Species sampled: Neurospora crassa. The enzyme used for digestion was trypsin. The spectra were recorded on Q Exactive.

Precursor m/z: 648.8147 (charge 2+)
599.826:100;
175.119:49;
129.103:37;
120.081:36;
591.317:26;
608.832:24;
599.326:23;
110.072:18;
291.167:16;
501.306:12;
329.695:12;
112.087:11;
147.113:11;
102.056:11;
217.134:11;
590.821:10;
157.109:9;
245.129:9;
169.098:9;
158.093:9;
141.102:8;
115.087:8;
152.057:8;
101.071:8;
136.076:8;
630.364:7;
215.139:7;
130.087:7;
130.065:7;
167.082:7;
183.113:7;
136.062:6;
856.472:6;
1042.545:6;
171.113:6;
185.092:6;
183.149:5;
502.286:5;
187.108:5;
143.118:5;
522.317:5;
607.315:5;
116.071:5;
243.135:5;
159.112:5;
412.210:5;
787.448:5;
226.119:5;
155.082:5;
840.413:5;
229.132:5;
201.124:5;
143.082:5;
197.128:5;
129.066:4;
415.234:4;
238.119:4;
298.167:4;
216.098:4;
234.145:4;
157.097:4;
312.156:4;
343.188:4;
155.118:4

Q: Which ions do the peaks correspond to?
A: R-17 immonium (112.087); y1-18 (157.109); y1-17 (158.093); y1 (175.119); SAG internal (216.098); y2-17 (229.132); b2 (343.188); b3-98 (412.210); parent-98(2+) (599.826); y8 (787.448); b8-98 (840.413); y9-98 (856.472); y10-98 (1042.545)

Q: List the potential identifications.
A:
1) RWS(ph)VNSAGLAR (0.90)
2) RWSVNS(ph)AGLAR (0.10)
Localization is not certain.

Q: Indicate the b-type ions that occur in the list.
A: b2.

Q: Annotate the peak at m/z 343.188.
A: What appears at m/z 343.188 is b2, namely the first 2 residues (RW), charge 1+.